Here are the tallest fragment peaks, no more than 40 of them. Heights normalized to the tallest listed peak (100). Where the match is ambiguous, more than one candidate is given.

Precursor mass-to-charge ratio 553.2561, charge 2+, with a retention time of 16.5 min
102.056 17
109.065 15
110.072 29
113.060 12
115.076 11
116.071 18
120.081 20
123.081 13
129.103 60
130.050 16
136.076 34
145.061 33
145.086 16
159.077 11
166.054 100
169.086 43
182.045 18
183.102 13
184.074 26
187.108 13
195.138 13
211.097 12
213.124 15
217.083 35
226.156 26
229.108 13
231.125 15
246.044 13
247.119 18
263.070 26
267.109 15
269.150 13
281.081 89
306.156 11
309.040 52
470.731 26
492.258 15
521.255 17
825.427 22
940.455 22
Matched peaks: y1 +M(+15.99) (166.05), y2 +D (281.08), b2 +PK (226.16), b4 +HE (492.26), b7 +FSV (825.43), b8 +D (940.46), b8++ (470.73), y2-CH4SO (217.08), y2-H2O (263.07), prec-CH4SO++ (521.26), Imm-E (102.06), Imm-H (110.07), Imm-F (120.08)
Proposed sequence: PKHEFSVDM(+15.99)
Certainty: confident, 99%
PTMs: oxidation on M9; Molecular formula: C48H72N12O16S; Theoretical neutral mass: 1104.4910 Da; Precursor mass error: +6.0 ppm; Matched intensity: 45%; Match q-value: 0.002; From protein: Copper transport protein ATOX1 (Atox1, O08997); Order not fixed by the main ion series: P1-K2, H3-E4, F5-V7

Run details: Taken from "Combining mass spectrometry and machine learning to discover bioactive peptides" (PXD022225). The sample was sourced from Mus musculus. Sample details: material: brain; strain: C57BL/KS; genotype: Lepr db/+; health: lean control; time: age 15 weeks. Undigested sample; no protease applied. The spectra were recorded with HCD fragmentation.